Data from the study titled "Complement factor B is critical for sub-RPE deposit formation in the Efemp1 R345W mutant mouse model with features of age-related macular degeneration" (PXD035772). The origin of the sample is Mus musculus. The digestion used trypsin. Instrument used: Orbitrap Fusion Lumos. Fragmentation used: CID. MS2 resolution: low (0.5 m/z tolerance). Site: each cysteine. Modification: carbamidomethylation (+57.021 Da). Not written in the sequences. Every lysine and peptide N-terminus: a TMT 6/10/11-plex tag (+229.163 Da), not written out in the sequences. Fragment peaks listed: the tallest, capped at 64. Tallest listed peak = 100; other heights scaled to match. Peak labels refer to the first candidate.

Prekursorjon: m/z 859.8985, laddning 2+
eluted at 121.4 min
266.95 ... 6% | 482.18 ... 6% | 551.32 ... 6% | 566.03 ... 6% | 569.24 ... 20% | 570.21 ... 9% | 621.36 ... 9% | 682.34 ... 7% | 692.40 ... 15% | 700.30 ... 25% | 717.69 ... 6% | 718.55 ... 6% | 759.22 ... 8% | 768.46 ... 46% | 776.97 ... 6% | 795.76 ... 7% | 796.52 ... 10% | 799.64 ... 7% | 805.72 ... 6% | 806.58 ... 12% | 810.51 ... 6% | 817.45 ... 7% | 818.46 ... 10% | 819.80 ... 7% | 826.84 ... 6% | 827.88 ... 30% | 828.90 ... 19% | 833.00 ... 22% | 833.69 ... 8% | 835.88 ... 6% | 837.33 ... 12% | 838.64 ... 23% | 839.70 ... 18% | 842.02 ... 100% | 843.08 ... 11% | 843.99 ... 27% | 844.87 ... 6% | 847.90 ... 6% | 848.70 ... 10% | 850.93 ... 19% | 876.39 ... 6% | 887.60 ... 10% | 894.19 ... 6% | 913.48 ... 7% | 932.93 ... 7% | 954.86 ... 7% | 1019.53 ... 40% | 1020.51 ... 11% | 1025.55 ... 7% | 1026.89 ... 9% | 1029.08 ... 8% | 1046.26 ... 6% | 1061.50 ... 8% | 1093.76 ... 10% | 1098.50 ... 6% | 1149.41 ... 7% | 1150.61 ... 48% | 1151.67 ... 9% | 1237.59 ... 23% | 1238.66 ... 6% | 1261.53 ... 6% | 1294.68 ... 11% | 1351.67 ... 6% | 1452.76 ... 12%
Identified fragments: 482.18 [y5+], 569.24 [y6+], 700.30 [y7+], 913.48 [y9+], 1098.50 [y11+], 1261.53 [y12+], 621.36 [b3+], 692.40 [b4+], 806.58 [b5+], 1019.53 [b7+], 1150.61 [b8+], 1237.59 [b9+], 1294.68 [b10+], 1351.67 [b11+], 1452.76 [b12+], 551.32 [y6-H2O+], 682.34 [y7-H2O+], 850.93 [precursor-H2O++], 570.21 [y6+ M+1], 1020.51 [b7+ M+1], 1151.67 [b8+ M+1], 1238.66 [b9+ M+1]
Possible identities:
- DLYANNVMSGGTTM(ox) (99%)
Molecular formula: C68[13C]4H116N17[15N]O26S2; Calculated monoisotopic mass: 1717.7854 Da; Share of listed intensity explained: 37%; Cleavages seen: 10 of 13; Specificity: one end was not made by the enzyme